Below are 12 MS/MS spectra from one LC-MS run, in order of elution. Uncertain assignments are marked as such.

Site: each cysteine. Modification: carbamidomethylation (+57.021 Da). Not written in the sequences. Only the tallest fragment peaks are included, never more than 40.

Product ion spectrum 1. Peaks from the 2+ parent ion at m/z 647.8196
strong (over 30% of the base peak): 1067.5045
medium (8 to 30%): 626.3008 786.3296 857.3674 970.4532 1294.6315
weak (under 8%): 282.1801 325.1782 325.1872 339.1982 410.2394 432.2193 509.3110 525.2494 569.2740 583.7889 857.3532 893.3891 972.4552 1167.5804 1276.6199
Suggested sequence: AGVPLACGHQER
Confidence: almost certain
Modified residues: only the fixed ones | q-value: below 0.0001 | Observed mass: 1293.625 Da
Identified fragments: y3 (432.2193) | y4 (569.2740) | y5 (626.3008) | y6 (786.3296) | y7 (857.3674) | y8 (970.4532) | y9 (1067.5045) | y10++ (583.7889) | b4 (325.1872) | b6 (509.3110) | y9-H2O++ (525.2494) | parent (1294.6315) | internal-PLA (282.1801)

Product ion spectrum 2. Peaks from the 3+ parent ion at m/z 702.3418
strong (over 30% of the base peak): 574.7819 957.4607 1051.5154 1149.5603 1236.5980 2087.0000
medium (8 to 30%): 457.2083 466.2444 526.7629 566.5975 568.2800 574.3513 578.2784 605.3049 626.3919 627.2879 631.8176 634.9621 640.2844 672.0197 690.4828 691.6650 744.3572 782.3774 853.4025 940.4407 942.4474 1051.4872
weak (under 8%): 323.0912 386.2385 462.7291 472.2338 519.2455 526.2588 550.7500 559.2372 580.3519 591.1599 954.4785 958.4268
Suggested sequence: GKVTDVENNPPTAYDETVR
Confidence: highly likely
Modified residues: none | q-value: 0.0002 | Observed mass: 2104.004 Da
Identified fragments: y7 (853.4025) | y9 (1051.5154) | y9++ (526.2588) | y10++ (574.7819) | b4 (386.2385) | b9 (957.4607) | b9-NH3 (940.4407) | b10-NH3++ (519.2455)

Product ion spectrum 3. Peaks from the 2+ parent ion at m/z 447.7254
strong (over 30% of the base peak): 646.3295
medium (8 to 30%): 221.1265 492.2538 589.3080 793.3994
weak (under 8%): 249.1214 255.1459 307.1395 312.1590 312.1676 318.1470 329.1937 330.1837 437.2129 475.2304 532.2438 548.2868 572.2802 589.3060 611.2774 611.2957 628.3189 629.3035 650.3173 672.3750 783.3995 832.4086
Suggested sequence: TFGPYGPR
Confidence: almost certain
Modified residues: none | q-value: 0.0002 | Observed mass: 893.436 Da
Identified fragments: y3 (329.1937) | y4 (492.2538) | y5 (589.3080) | y6 (646.3295) | y7 (793.3994) | b2 (249.1214) | y2-NH3 (255.1459) | y3-NH3 (312.1676) | y4-NH3 (475.2304) | y5-NH3 (572.2802) | y6-NH3 (629.3035) | a2 (221.1265) | internal-GPY (318.1470)

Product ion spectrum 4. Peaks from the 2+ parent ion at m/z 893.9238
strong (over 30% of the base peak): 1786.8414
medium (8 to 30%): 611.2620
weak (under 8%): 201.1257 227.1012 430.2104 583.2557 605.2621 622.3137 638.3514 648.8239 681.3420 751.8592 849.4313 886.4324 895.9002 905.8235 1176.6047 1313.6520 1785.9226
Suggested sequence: VADGMHPDTLQFGAEAK
Confidence: about even
Observed mass: 1785.833 Da
Identified fragments: y6 (622.3137) | y11 (1176.6047) | y12 (1313.6520) | b6 (611.2620) | y2-NH3 (201.1257) | y12-NH3++ (648.8239) | parent (1786.8414)

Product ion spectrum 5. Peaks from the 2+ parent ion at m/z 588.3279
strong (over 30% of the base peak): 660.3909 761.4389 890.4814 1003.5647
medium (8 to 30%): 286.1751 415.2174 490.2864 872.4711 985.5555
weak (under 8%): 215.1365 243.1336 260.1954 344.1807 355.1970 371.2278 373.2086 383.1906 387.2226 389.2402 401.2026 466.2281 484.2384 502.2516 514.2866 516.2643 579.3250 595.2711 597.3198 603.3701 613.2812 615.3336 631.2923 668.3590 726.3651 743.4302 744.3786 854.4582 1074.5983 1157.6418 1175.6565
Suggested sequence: TAIETGITELK
Confidence: almost certain
Modified residues: none | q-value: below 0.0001 | Observed mass: 1174.641 Da
Identified fragments: y2 (260.1954) | y3 (389.2402) | y4 (490.2864) | y5 (603.3701) | y6 (660.3909) | y7 (761.4389) | y8 (890.4814) | y9 (1003.5647) | y10 (1074.5983) | b3 (286.1751) | b4 (415.2174) | b5 (516.2643) | y3-H2O (371.2278) | y7-H2O (743.4302) | y8-H2O (872.4711) | y9-H2O (985.5555) | b7-H2O (668.3590) | a4 (387.2226) | parent-H2O++ (579.3250) | parent (1175.6565) | internal-IT (215.1365) | internal-IE (243.1336) | internal-IET (344.1807) | internal-TGIT (373.2086) | internal-IETG (401.2026)

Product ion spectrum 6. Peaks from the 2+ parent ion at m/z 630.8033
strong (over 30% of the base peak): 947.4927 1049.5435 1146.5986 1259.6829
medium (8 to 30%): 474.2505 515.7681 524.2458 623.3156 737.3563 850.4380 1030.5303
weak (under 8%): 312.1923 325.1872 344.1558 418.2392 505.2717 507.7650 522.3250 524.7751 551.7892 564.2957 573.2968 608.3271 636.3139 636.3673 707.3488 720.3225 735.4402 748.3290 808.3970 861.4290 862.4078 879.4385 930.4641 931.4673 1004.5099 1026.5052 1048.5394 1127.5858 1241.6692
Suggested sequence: YAFATAMSSVGR
Confidence: highly likely
Modified residues: none | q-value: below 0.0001 | Observed mass: 1259.592 Da
Identified fragments: y4 (418.2392) | y5 (505.2717) | y6 (636.3139) | y7 (707.3488) | y8 (808.3970) | y9 (879.4385) | y10 (1026.5052) | y9-H2O (861.4290) | y9-NH3 (862.4078)
Apparently also in the isolation window: IPTPINVYGER, charge 2, m/z 629.84; its peaks: b3 (312.1923) | b5 (522.3250) | y4 (524.2458) | y5 (623.3156) | b6 (636.3673) | b7 (735.4402) | y6 (737.3563) | y7 (850.4380) | y8 (947.4927) | y9 (1048.5394)

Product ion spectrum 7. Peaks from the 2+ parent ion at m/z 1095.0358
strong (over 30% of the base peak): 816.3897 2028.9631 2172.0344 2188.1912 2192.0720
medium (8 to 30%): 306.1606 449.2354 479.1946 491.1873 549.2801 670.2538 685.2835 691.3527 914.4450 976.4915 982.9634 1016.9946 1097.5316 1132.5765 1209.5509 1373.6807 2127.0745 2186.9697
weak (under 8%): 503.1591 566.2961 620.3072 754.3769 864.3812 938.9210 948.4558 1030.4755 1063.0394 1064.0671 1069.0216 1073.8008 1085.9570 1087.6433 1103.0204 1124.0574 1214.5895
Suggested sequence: IIAEM[Oxidation]NQPGSGVDVAAATAAMR
Confidence: highly likely
Modified residues: oxidation on M5 | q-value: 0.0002 | Observed mass: 2188.057 Da
Identified fragments: y2 (306.1606) | y5 (549.2801) | y7 (691.3527) | y10 (976.4915) | y12 (1132.5765) | y15 (1373.6807) | b7 (816.3897) | parent-CH4SO++ (1063.0394)

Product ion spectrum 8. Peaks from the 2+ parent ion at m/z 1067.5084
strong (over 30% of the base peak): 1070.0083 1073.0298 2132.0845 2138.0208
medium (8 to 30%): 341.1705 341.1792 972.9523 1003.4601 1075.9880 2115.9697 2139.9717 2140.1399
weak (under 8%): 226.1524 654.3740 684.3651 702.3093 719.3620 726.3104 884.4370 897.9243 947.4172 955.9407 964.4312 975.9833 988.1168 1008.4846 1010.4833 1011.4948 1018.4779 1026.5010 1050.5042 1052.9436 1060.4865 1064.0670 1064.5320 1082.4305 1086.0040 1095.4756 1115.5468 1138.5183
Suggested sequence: KPDPLMGWTTSSDMNGQIR
Confidence: about even
Observed mass: 2133.002 Da
Identified fragments: y18++ (1003.4601) | b2 (226.1524) | b3 (341.1792) | b9 (1026.5010) | b9-H2O (1008.4846)

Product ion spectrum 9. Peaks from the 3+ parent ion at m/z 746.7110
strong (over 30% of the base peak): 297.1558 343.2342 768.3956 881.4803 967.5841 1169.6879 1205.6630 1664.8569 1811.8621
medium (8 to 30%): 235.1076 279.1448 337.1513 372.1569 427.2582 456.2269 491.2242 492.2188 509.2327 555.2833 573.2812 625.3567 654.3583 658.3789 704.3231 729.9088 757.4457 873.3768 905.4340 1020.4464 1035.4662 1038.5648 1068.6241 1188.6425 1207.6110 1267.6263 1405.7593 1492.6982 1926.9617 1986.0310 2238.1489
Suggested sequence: LAELM[Oxidation]MEAGAPAGVLNVVHGDK
Confidence: about even
Runners-up: LAELMM[Oxidation]EAGAPAGVLNVVHGDK (less likely)
Observed mass: 2237.111 Da
Identified fragments (first sequence): y4 (456.2269) | y5 (555.2833) | y6 (654.3583) | y7 (768.3956) | y8 (881.4803) | y12 (1205.6630) | y17 (1664.8569) | y18 (1811.8621) | b4 (427.2582) | y12-NH3 (1188.6425) | internal-AGAP (297.1558)

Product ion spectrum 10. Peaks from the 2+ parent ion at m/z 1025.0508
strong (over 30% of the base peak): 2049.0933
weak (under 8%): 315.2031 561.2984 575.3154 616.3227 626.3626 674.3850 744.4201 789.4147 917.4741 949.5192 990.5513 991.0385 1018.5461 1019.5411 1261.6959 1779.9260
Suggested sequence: AVVYQIDGALAGFKPSAWR
Confidence: highly likely
Modified residues: none | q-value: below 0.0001 | Observed mass: 2048.087 Da
Identified fragments: y5 (616.3227) | y6 (744.4201) | y9 (1019.5411) | y16 (1779.9260) | b5 (561.2984) | b6 (674.3850) | b7 (789.4147) | b9 (917.4741) | parent (2049.0933)

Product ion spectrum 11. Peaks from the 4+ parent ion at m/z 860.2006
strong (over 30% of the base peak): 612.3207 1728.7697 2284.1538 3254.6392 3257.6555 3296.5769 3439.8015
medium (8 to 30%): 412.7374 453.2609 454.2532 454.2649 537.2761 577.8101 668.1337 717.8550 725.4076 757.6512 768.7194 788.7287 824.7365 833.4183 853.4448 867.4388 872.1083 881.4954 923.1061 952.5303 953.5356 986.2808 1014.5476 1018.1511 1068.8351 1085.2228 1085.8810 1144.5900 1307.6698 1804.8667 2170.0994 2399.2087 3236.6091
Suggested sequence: LAPELLDHPLKPTALVCANDDMAAGVLSAAHAR
Confidence: highly likely
Modified residues: only the fixed ones | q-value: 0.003 | Observed mass: 3436.773 Da
Identified fragments: y4 (454.2532) | y6 (612.3207) | y7 (725.4076) | y8++ (412.7374) | y9 (881.4954) | y10 (952.5303) | y12++ (577.8101) | y31+++ (1085.2228) | b21 (2284.1538) | b25++ (1307.6698) | b25+++ (872.1083) | y31-NH3 (3236.6091) | y10 13C (953.5356)

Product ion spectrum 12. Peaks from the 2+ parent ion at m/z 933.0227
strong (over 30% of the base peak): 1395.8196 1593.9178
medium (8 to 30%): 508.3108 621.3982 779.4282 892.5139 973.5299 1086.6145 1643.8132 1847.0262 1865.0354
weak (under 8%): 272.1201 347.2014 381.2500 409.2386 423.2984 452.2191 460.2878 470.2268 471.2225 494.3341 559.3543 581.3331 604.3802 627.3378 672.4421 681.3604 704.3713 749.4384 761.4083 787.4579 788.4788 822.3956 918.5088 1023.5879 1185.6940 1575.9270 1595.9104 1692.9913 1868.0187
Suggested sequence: DGVPTPLVLGEDLVLTAR
Confidence: almost certain
Modified residues: none | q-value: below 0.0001 | Observed mass: 1864.031 Da
Identified fragments: y3 (347.2014) | y4 (460.2878) | y5 (559.3543) | y6 (672.4421) | y7 (787.4579) | y9 (973.5299) | y10 (1086.6145) | y11 (1185.6940) | y13 (1395.8196) | y15 (1593.9178) | y16 (1692.9913) | b3 (272.1201) | b5 (470.2268) | b8 (779.4282) | b9 (892.5139) | y15-H2O (1575.9270) | b5-H2O (452.2191) | parent (1865.0354) | internal-PLVL (423.2984) | internal-PTPLV (508.3108) | internal-PTPLVL (621.3982)

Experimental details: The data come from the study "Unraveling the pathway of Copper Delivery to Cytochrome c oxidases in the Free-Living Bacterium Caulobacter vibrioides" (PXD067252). This sample is of Caulobacter vibrioides NA1000 origin. The enzyme used for digestion was trypsin. Spectra from timsTOF Pro.